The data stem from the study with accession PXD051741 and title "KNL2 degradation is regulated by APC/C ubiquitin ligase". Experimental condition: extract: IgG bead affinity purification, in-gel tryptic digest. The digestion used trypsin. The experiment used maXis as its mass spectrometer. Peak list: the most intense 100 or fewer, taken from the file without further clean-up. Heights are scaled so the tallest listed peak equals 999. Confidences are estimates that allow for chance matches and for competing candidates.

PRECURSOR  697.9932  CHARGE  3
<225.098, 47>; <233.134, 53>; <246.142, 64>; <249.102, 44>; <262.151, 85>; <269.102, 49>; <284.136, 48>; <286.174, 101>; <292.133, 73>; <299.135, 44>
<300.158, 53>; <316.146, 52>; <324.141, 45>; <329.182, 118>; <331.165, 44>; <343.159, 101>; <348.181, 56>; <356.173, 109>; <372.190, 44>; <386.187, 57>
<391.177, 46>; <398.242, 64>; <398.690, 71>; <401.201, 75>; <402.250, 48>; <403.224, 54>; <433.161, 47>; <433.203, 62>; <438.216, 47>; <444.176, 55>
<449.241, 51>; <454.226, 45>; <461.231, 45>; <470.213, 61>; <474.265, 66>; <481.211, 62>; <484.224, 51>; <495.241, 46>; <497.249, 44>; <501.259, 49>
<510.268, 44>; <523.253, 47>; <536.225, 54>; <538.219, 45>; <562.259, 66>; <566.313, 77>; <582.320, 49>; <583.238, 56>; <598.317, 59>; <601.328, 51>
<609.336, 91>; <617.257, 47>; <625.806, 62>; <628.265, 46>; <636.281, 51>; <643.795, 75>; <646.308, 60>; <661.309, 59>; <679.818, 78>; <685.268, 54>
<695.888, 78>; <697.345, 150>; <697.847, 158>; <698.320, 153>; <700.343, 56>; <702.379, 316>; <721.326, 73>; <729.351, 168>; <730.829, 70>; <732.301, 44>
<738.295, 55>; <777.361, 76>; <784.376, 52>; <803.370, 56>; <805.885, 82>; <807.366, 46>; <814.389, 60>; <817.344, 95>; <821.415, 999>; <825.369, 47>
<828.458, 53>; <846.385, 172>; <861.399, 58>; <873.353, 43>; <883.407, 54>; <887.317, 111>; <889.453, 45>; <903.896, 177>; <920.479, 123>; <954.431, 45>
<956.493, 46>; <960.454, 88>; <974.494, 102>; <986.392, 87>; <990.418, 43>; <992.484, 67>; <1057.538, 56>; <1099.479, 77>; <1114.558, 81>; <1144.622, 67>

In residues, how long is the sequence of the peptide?
Length: 19 residues.

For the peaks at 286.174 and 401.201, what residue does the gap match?
Spacing 115.027 -> aspartate (D), residue mass 115.027.

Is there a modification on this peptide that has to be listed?
Yes; oxidation on M6.

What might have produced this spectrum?
TALDSM(ox)VEDGHVPDSSLFR
Estimated probability: 99%

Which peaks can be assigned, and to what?
609.34 -> y(5), 821.42 -> y(7) +PD, 920.48 -> y(8) +V, 1057.54 -> y(9) +H, 1114.56 -> y(10) +G, 679.82 -> y(12)++ +ED, 729.35 -> y(13)++ +V, 846.39 -> y(15)++ +SM(ox), 903.90 -> y(16)++ +D, 286.17 -> b(3) +TAL, 401.20 -> b(4) +D, 636.28 -> b(12)++, 814.39 -> y(15)-CH4SO++, 617.26 -> b(6)-H2O

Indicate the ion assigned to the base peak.
The peak at m/z 821.415 is assigned to y(7), which represents the last 7 residues (PDSSLFR), charge 1+.